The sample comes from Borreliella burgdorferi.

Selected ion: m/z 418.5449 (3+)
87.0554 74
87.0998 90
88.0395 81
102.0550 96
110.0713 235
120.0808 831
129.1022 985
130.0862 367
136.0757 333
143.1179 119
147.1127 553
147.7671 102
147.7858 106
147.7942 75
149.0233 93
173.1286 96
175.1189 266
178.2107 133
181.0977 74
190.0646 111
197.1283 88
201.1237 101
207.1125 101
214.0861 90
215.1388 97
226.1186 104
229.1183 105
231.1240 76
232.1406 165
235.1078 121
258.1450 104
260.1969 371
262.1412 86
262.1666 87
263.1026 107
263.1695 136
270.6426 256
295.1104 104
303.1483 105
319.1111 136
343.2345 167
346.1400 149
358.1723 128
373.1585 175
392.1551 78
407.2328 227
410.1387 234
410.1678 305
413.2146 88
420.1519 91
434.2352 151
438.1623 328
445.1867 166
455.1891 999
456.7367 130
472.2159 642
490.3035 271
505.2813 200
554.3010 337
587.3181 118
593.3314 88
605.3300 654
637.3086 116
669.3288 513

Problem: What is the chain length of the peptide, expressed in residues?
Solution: Residues: 10.

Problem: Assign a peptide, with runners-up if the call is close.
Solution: KDNNIDFM[+15.9949]LK (confidence 0.99)

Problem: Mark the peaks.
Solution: 455.1891 -> b4-NH3, 129.1022 -> y1-H2O, 120.0808 -> immonium F, 605.3300 -> y5-CH4SO, 472.2159 -> b4, 147.1127 -> y1, 669.3288 -> y5, 260.1969 -> y2, 130.0862 -> y1-NH3, 554.3010 -> y4, 490.3035 -> y4-CH4SO, 410.1387 -> int DFM[+15.9949], 407.2328 -> y3, 343.2345 -> y3-CH4SO, 358.1723 -> b3, 226.1186 -> b2-H2O, 88.0395 -> immonium D, 87.0554 -> immonium N